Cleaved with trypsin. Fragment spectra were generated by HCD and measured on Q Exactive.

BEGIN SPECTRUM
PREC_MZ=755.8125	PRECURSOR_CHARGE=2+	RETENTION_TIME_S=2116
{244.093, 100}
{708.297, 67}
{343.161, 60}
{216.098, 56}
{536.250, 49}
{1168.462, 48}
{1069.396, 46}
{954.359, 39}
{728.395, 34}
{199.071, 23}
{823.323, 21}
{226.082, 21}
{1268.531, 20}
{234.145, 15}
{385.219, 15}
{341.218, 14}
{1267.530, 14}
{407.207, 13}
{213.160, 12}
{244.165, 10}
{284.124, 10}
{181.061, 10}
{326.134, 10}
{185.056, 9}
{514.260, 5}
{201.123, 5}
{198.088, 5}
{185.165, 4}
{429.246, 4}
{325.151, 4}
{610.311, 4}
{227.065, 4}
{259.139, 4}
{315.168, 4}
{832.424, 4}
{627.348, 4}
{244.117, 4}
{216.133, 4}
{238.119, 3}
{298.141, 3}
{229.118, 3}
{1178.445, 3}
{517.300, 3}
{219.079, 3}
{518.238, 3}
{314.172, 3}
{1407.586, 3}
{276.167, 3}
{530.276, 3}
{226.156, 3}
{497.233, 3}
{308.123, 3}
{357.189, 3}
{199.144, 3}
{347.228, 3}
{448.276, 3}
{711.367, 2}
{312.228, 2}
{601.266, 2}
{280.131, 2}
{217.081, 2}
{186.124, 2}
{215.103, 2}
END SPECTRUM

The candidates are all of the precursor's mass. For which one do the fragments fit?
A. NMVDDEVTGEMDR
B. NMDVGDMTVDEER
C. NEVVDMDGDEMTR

Option: C; peptide: NEVVDMDGDEMTR. b and y ion matches: 1 for A, 0 for B and 11 for C.

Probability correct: 99%
Labelled peaks:
244.093: b2+
708.297: y6+
343.161: b3+
216.098: a2+
536.250: y4+
1168.462: y10+
1069.396: y9+
954.359: y8+
823.323: y7+
226.082: b2-H2O+
1268.531: y11+ iso1
1267.530: y11+
407.207: y3+
326.134: b3-NH3+
201.123: internal EV-CO
325.151: b3-H2O+
227.065: b2-NH3+
259.139: y2-NH3+
315.168: a3+
229.118: internal EV
518.238: y4-H2O+
314.172: internal VVD
276.167: y2+
199.144: internal VV
215.103: internal VD